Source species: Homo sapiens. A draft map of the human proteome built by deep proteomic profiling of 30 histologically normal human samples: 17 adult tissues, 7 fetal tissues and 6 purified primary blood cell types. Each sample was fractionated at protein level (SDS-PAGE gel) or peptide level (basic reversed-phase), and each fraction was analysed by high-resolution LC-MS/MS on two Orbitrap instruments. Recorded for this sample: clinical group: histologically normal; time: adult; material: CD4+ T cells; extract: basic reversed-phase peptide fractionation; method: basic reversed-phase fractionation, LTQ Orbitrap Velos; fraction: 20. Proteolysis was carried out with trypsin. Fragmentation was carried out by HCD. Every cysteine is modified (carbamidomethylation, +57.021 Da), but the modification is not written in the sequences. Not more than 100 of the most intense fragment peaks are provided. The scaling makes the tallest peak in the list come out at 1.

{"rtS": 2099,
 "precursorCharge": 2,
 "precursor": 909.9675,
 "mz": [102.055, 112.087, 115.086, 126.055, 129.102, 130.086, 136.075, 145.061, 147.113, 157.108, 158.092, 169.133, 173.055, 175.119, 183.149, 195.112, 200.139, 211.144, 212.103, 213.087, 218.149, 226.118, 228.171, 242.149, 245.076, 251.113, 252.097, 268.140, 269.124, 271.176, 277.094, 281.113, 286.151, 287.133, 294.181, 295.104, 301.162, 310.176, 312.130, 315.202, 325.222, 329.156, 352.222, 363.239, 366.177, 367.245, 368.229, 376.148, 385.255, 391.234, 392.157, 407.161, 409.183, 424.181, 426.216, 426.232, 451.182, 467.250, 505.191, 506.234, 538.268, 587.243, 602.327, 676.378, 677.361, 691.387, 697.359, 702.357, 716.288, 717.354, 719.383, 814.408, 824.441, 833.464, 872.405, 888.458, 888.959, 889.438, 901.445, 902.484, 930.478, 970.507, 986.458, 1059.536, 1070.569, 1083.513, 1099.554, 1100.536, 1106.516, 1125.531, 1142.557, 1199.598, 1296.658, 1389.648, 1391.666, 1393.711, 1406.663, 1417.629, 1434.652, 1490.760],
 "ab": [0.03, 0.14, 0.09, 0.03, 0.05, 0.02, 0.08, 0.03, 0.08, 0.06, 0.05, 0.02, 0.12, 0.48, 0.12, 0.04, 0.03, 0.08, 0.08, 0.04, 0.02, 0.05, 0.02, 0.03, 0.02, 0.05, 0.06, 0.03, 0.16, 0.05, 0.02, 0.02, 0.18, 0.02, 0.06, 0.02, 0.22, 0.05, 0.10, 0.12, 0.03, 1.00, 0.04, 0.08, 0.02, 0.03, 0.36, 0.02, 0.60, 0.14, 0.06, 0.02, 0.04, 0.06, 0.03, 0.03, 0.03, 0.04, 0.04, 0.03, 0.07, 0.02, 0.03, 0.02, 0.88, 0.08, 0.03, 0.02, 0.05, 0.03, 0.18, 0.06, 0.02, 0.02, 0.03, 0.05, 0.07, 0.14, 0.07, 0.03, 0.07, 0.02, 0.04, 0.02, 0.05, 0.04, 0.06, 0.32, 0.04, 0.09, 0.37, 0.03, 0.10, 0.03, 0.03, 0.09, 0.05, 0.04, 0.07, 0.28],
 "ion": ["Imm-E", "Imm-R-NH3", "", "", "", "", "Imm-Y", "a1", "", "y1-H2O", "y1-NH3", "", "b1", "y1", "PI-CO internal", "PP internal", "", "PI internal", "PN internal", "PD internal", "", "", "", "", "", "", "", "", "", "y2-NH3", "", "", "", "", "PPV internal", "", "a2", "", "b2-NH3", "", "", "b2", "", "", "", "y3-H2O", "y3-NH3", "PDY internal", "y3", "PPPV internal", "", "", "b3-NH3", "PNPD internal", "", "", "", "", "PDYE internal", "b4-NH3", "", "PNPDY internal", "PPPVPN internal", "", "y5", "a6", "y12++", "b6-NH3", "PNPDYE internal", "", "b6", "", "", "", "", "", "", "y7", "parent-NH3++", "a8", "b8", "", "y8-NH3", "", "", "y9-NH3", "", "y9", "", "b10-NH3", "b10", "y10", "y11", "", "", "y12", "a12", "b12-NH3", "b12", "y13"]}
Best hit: [Carbamyl]-ERPPPVPNPDYEPIR
ID confidence: high, 99%
PTMs: carbamylation on the N-terminus; Elemental formula: C81H123N23O25; Theoretical neutral mass: 1817.9060 Da; Mass error: +7.9 ppm; Bonds covered: 10 of 14; Observed mass: 1817.920 Da; Residues the ladder does not order: P7-N8, P9-D10, Y11-E12, P13-I14